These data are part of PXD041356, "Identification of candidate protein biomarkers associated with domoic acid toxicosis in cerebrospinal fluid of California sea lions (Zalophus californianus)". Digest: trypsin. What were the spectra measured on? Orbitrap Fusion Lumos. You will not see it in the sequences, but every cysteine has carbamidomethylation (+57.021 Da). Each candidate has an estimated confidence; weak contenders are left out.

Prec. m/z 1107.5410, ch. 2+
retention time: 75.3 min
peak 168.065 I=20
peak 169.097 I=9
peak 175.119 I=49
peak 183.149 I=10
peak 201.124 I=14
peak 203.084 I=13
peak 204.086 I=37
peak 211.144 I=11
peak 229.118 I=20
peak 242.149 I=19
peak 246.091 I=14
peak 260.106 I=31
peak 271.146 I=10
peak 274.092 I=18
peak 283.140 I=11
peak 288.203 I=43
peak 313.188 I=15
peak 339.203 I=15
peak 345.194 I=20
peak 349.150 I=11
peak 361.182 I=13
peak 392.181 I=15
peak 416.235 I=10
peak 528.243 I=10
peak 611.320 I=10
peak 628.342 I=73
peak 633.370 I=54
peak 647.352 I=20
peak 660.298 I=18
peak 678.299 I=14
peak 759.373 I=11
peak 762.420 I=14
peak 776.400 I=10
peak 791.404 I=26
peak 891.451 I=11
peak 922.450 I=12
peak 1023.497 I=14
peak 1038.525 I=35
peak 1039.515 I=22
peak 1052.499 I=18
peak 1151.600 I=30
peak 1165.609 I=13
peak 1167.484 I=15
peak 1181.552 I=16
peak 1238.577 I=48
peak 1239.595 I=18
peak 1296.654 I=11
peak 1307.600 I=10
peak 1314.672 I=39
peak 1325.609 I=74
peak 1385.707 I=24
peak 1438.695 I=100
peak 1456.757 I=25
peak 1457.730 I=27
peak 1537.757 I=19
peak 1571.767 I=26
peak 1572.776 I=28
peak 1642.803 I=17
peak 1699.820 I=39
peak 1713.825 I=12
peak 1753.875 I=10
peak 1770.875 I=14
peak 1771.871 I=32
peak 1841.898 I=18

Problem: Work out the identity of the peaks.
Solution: 175.119 -> y1+, 203.084 -> b2+, 242.149 -> int. AGL, 260.106 -> b3+, 288.203 -> y2+, 313.188 -> int. AGLA, 633.370 -> y5+, 762.420 -> y6+, 891.451 -> y7+, 1038.525 -> y8+, 1151.600 -> y9+, 1296.654 -> y10-H2O+, 1314.672 -> y10+, 1385.707 -> y11+, 1456.757 -> y12+, 1571.767 -> y13+, 1572.776 -> y13+ 13C, 1642.803 -> y14+, 1699.820 -> y15+, 1770.875 -> y16+, 1841.898 -> y17+

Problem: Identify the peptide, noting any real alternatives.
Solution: MAGLAAGADAAYIFEEPFTIR
How sure: fairly confident